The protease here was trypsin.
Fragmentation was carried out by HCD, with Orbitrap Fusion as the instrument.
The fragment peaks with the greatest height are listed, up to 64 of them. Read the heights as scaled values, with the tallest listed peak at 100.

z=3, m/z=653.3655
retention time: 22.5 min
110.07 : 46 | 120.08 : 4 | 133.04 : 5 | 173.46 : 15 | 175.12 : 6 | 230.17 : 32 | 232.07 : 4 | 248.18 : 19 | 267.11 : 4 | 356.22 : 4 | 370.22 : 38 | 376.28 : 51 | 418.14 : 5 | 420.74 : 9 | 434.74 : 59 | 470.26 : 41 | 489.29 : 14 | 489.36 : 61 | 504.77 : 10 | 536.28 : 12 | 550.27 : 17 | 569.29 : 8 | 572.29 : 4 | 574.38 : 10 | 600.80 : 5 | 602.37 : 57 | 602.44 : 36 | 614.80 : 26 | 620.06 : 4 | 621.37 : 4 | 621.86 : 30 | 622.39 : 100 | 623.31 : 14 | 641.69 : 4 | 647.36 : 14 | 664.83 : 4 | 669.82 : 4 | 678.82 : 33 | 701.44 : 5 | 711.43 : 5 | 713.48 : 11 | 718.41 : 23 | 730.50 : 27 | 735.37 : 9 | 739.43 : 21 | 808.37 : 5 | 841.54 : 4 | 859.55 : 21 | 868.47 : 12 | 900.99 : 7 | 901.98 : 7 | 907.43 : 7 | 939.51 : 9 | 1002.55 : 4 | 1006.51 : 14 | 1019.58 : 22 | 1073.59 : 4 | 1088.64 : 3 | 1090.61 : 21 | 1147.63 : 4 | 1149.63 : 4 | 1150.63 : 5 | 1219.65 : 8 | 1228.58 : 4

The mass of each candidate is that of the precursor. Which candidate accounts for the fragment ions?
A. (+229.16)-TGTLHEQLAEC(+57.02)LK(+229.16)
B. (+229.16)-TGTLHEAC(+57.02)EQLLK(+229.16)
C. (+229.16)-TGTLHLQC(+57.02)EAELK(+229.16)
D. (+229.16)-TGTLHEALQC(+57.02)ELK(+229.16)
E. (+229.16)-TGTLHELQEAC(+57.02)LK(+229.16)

(+229.16)-TGTLHEAC(+57.02)EQLLK(+229.16) (B).

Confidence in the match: near certain
Peak identities:
m/z 489.36: y2
m/z 434.74: b6++
m/z 602.37: b4
m/z 376.28: y1
m/z 110.07: imm. H
m/z 470.26: b7++
m/z 370.22: b5++
m/z 602.44: y3
m/z 678.82: b10++
m/z 230.17: cleaved tag
m/z 730.50: y4
m/z 614.80: b9++
m/z 1019.58: y6
m/z 859.55: y5
m/z 1090.61: y7
m/z 739.43: b5
m/z 550.27: b8++
m/z 489.29: b3
m/z 647.36: precursor-H2O+++
m/z 868.47: b6
m/z 713.48: y4-NH3
m/z 574.38: a4
m/z 939.51: b7
m/z 735.37: b11++
m/z 1219.65: y8
m/z 133.04: imm. C(cam)
m/z 711.43: a5
m/z 418.14: C(+57.02)EQ internal
m/z 669.82: b10-H2O++
m/z 841.54: y5-H2O
m/z 1228.58: b9
m/z 267.11: HE internal
m/z 232.07: AC(+57.02) internal
m/z 1002.55: y6-NH3
m/z 1073.59: y7-NH3